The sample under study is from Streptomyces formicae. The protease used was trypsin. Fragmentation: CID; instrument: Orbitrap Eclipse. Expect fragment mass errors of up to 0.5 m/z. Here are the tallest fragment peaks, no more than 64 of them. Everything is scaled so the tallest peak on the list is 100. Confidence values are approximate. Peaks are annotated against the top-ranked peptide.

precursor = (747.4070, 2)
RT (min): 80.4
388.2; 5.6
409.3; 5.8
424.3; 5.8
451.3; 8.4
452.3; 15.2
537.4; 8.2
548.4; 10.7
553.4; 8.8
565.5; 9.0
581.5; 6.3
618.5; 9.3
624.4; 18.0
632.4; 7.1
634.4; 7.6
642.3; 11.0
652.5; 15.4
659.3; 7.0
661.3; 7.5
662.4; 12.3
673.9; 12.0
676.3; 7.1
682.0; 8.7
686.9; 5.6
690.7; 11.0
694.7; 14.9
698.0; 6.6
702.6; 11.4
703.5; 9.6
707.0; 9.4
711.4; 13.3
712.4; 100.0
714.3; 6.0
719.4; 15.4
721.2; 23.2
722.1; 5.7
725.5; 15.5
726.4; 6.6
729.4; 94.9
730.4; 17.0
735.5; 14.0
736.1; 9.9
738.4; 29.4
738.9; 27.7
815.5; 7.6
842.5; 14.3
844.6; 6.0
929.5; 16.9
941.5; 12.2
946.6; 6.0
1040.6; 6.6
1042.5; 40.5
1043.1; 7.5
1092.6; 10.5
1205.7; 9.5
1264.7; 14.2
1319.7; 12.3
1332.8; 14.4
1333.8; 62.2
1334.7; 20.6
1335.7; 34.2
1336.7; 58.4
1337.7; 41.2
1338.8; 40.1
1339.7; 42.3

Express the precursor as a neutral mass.
1492.799 Da, i.e. (m/z − 1.00728) × 2.

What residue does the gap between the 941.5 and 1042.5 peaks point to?
The residue matching the gap of 101.0 is threonine (T), residue mass 101.0.

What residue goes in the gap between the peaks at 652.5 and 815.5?
The interval measures 163.0 and matches tyrosine (Y), residue mass 163.1.

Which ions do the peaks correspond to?
842.5: y6; 941.5: y7 +V; 1042.5: y8 +T; 452.3: b1 +[TMTpro]-F; 553.4: b2 +T; 652.5: b3 +V; 815.5: b4 +Y; 929.5: b5 +N; 1092.6: b6 +Y; 1205.7: b7 +L; 1319.7: b8 +N; 661.3: y5-H2O; 634.4: b3-H2O; 424.3: a1; 624.4: a3; 738.4: prec-H2O(2+)

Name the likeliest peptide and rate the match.
* [TMTpro]-FTVYNYLNR, 99%

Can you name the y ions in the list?
y6, y7 and y8.

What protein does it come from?
Putative DNA-binding protein (KY5_6541, A0A291QIK7), residues 110 to 118; it is shared, with other genes numbering 1.